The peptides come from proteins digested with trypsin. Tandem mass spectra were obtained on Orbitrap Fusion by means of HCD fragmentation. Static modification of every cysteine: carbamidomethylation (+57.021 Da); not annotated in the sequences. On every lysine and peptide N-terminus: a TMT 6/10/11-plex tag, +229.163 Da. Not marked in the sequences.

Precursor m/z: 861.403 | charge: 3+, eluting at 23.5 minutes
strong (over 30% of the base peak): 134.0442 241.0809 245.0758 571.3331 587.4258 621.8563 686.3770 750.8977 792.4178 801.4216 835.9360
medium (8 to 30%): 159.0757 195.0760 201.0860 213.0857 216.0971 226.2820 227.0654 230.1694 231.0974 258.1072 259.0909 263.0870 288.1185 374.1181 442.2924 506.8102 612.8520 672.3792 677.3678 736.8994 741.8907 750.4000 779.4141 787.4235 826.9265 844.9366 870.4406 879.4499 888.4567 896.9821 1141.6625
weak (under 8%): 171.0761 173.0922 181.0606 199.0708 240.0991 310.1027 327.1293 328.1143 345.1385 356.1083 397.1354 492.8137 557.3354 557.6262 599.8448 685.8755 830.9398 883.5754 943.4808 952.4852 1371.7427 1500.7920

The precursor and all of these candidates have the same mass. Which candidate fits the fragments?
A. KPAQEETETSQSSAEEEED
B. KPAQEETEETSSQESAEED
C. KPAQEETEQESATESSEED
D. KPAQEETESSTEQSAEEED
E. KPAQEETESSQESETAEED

Final answer: B, KPAQEETEETSSQESAEED.

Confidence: almost certain
Fragment ions: 134.0442 = y1 +D, 263.0870 = y2 +E, 587.4258 = b1 +K, 883.5754 = b4 +PAQ, 442.2924 = b4^2, 506.8102 = b5^2 +E, 1141.6625 = b6 +E, 571.3331 = b6^2, 621.8563 = b7^2 +T, 1371.7427 = b8 +E, 686.3770 = b8^2, 1500.7920 = b9 +E, 750.8977 = b9^2, 801.4216 = b10^2 +T, 844.9366 = b11^2 +S, 888.4567 = b12^2 +S, 952.4852 = b13^2 +Q, 245.0758 = y2-18, 374.1181 = y3-18, 612.8520 = b7-18^2, 677.3678 = b8-18^2, 741.8907 = b9-18^2, 792.4178 = b10-18^2, 835.9360 = b11-18^2, 879.4499 = b12-18^2, 943.4808 = b13-18^2, 159.0757 = SA internal, 173.0922 = AE-28 internal, 201.0860 = AE internal, 213.0857 = ET-18 internal, 216.0971 = SQ internal, 231.0974 = ET internal, 240.0991 = QE-18 internal, 241.0809 = EE-18 internal, 258.1072 = QE internal, 259.0909 = EE internal, 288.1185 = ESA internal, 327.1293 = SQE-18 internal, 345.1385 = SQE internal, 230.1694 = tag ion